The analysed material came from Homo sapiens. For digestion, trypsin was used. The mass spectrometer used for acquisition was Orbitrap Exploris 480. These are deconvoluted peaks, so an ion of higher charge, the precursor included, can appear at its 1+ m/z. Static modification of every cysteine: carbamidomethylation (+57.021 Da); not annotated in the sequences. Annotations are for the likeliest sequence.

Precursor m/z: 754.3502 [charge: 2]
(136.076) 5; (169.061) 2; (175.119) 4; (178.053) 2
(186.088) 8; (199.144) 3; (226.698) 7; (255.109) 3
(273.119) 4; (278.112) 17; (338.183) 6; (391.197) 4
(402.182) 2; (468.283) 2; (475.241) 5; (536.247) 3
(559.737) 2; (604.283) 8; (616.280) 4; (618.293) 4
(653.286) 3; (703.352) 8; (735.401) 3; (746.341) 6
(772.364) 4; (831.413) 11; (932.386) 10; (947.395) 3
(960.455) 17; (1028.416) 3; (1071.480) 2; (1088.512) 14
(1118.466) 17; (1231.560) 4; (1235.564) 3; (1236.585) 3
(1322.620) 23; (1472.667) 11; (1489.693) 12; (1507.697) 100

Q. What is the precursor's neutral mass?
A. 1506.686 Da; that is (m/z − 1.00728) times 2.

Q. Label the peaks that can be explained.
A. 175.119 is y_1 +R; 338.183 is y_2 +Y; 475.241 is y_3 +H; 604.283 is y_4 +E; 703.352 is y_5 +V; 831.413 is y_6 +Q; 960.455 is y_7 +E; 1088.512 is y_8 +Q; 618.293 is y_9(2+) +F; 1322.620 is y_10 +S; 186.088 is b_2 +GQ; 273.119 is b_3 +S; 1071.480 is y_8-17; 536.247 is y_8-17(2+); 169.061 is b_2-17; 255.109 is b_3-18; 402.182 is b_4-18; 1507.697 is p; 136.076 is imm Y

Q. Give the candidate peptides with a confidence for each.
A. GQSFQEQVEHYR (prob. 99%)